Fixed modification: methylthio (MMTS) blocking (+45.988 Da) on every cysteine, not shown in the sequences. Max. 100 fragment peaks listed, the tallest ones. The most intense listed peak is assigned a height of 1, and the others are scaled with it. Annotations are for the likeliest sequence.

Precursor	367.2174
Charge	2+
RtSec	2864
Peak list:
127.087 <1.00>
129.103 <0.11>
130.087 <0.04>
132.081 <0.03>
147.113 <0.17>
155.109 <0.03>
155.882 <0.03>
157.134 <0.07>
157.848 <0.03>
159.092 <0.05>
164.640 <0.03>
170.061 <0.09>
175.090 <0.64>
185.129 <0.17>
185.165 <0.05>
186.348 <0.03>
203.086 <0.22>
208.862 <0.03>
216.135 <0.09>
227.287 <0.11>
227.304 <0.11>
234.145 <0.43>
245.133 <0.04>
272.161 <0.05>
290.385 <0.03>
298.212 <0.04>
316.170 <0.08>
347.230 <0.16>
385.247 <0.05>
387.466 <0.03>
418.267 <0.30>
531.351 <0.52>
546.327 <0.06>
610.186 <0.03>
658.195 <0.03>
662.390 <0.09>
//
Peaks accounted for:
147.113,y1 +K
234.145,y2 +S
347.230,y3 +L
418.267,y4 +A
531.351,y5 +L
662.390,y6 +M
203.086,b2 +AM
316.170,b3 +L
129.103,y1-H2O
130.087,y1-NH3
216.135,y2-H2O
175.090,a2
157.134,LA-CO internal
185.129,LA internal
245.133,ML internal
272.161,ALS internal
298.212,LAL internal
385.247,LALS internal
Best match: AMLALSK - 99%
PTMs: none
Mass error: -0.2 ppm
Intensity explained: 64%
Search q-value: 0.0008
Order not shown by the fragments: none

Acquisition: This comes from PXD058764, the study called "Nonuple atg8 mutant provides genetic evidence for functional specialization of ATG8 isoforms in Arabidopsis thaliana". Sample species: Arabidopsis thaliana. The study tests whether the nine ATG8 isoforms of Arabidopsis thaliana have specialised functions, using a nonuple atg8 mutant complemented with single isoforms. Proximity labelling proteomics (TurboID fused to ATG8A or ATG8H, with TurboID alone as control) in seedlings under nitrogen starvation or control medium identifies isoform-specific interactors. Conditions of this sample: strain: Col-0; material: seedlings, 7-day-old; extract: streptavidin pull-down of biotinylated proteins, on-bead trypsin digest. Proteins were subjected to digestion with trypsin. Setup: Orbitrap Exploris 480, HCD.